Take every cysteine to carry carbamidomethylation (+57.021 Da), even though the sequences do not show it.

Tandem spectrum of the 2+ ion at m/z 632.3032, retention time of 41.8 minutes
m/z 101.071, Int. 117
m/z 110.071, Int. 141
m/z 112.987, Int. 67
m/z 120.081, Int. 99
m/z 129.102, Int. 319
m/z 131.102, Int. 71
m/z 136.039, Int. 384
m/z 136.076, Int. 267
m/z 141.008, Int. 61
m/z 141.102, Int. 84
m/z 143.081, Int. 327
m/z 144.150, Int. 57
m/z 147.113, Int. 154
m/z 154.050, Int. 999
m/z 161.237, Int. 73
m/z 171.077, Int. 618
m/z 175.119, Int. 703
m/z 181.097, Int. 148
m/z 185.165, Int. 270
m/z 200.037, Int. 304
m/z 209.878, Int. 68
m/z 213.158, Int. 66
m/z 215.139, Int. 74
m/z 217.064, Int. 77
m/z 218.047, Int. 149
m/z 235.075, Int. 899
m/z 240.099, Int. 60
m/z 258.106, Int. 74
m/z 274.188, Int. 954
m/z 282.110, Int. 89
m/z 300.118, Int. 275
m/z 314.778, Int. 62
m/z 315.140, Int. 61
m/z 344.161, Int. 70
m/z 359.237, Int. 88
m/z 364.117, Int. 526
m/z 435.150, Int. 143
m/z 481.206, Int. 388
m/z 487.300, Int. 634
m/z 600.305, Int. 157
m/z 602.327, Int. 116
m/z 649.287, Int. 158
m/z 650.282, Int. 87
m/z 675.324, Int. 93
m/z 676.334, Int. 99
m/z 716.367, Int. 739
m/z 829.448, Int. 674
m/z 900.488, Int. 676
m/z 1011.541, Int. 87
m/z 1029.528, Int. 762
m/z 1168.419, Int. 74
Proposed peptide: SM[Oxidation]EAINDQALR - 0.99
Mods: oxidation on M2
Elemental formula: C50H86N16O20S
Precursor mass error: -0.5 ppm
Backbone bonds with an ion: 8 of 10
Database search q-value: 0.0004
Precursor neutral mass: 1262.592 Da
Residues whose order the peaks leave open: S1-M2, A9-L10
Annotated peaks: immonium Q at 101.07; b2-CH4SO at 171.08; y1 at 175.12; b2-H2O at 217.06; b2 at 235.08; b3-CH4SO at 300.12; y3 at 359.24; b3 at 364.12; b4 at 435.15; y4 at 487.30; precursor-CH4SO^2 at 600.31; y5 at 602.33; y6 at 716.37; y7 at 829.45; y8 at 900.49; y9 at 1029.53

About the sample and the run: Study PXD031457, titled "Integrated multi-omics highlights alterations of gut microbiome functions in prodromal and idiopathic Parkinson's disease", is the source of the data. Sample details: organism: human gut metagenome; material: feces. Protein cleavage by trypsin. Instrument = Q Exactive HF.